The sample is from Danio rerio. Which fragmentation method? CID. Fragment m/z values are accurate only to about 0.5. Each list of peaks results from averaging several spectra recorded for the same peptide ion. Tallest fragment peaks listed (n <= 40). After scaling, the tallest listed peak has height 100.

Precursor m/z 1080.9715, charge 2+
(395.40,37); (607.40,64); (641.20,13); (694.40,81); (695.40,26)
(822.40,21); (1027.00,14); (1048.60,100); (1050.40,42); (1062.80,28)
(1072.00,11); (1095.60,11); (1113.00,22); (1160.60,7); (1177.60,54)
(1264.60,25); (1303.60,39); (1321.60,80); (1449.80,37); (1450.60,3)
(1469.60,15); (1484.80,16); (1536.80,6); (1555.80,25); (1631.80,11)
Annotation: y9 1048.60, y6 694.40, y12 1321.60, y5 607.40, y10 1177.60, b13-18 1449.80, y3 395.40, y6 isotope 695.40, y11 1264.60, b7-18 822.40, y13 1484.80, precursor-18^2+ 1072.00, y14 1631.80, b10-18 1095.60, y10-17 1160.60, b14-18 1536.80
Assignment: EALESFYGSEPQESPDYGR, 99%
Modified residues: none
Theoretical neutral mass: 2159.9284 Da
Bonds covered: 9 of 18
Residues the ladder does not order: E1-S5, P11-E13, P15-D16, Y17-R19